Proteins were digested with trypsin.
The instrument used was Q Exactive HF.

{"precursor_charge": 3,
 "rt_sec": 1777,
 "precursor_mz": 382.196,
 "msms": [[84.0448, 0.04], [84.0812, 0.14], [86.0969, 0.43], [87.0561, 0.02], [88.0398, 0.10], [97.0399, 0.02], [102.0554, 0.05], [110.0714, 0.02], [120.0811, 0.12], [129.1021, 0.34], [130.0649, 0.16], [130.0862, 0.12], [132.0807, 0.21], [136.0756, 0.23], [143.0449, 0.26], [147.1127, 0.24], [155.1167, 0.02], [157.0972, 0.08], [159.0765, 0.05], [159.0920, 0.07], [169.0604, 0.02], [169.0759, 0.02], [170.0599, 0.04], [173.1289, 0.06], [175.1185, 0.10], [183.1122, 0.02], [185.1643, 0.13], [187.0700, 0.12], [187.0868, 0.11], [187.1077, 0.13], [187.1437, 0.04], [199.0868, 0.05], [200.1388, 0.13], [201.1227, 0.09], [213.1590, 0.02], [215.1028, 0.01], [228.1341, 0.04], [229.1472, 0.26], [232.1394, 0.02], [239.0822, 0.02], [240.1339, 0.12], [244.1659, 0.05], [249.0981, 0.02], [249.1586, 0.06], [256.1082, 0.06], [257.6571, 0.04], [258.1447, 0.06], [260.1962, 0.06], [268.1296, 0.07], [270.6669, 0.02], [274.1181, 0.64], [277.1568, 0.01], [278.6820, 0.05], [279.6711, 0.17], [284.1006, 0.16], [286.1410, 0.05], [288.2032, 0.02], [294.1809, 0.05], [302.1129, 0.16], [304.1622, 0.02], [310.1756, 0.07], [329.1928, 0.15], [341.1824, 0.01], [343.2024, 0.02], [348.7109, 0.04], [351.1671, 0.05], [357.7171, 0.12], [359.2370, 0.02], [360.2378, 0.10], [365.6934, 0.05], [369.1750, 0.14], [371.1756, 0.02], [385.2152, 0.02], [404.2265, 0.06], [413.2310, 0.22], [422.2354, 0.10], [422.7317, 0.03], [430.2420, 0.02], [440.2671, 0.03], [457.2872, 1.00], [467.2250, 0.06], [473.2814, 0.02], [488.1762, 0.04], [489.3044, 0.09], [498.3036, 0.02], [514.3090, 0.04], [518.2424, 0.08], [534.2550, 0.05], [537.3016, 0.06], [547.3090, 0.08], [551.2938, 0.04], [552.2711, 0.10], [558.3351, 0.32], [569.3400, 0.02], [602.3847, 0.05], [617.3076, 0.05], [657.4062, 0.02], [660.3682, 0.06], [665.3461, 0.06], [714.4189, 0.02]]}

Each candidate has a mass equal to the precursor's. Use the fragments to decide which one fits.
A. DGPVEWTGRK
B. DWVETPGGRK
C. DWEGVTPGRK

The answer is DWEGVTPGRK, option C.

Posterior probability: 0.99
Peaks accounted for:
- 84.0448: imm E-18
- 84.0812: imm K-17
- 88.0398: a1
- 102.0554: imm E
- 129.1021: y1-18
- 130.0862: y1-17
- 147.1127: y1
- 157.0972: internal GV
- 159.0765: internal EG-28
- 159.0920: imm W
- 169.0604: internal EG-18
- 173.1289: internal VT-28
- 183.1122: internal VT-18
- 187.0700: internal EG
- 201.1227: internal VT
- 229.1472: y4^2
- 240.1339: internal GVT-18
- 258.1447: internal GVT
- 268.1296: internal EGV-18
- 270.6669: y5-18^2
- 274.1181: a2
- 279.6711: y5^2
- 284.1006: b2-18
- 286.1410: internal EGV
- 302.1129: b2
- 348.7109: y7-18^2
- 357.7171: y7^2
- 360.2378: y3
- 413.2310: y8-18^2
- 422.2354: y8^2
- 457.2872: y4
- 488.1762: b4
- 558.3351: y5
- 657.4062: y6
- 714.4189: y7